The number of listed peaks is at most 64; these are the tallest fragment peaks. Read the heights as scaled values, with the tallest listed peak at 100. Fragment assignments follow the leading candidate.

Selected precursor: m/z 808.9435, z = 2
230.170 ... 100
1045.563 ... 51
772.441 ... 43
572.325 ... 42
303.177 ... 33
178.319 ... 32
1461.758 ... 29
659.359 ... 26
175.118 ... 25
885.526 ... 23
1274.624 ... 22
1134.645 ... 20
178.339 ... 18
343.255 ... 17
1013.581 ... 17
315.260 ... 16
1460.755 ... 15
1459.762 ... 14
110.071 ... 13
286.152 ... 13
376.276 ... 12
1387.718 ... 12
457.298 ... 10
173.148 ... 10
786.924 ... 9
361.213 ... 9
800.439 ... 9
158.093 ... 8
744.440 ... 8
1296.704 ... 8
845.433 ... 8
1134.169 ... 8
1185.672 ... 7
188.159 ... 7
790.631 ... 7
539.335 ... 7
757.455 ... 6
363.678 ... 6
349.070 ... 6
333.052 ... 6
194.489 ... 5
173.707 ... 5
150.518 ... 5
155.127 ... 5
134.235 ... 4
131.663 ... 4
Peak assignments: 230.17 [tag ion]; 1045.56 [y9]; 772.44 [b5]; 572.33 [b3]; 303.18 [y2]; 659.36 [b4]; 175.12 [y1]; 885.53 [b6]; 1274.62 [y11]; 343.26 [b1]; 1013.58 [b7]; 315.26 [a1]; 286.15 [y2-NH3]; 457.30 [b2]; 800.44 [parent-NH3(2+)]; 158.09 [y1-NH3]; 1296.70 [b10-H2O]; 1185.67 [b9]
Candidate: (tmt)-LNDSILQATEQR
Assignment confidence: confident
PTMs: a TMT 6/10/11-plex tag on the N-terminus; Formula: C65[13C]4H118N19[15N]O24; Theoretical neutral mass: 1615.8732 Da; Share of listed intensity explained: 62%; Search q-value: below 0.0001; Order not shown by the fragments: A8-T9

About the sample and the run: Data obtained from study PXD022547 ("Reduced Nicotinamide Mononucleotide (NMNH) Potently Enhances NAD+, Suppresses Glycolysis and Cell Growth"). Sample source (organism): Homo sapiens. Experimental condition: material: cultured cells. Enzymatic digestion was performed using trypsin. Mass spectrometer: Orbitrap Fusion Lumos. Fragmentation method: HCD.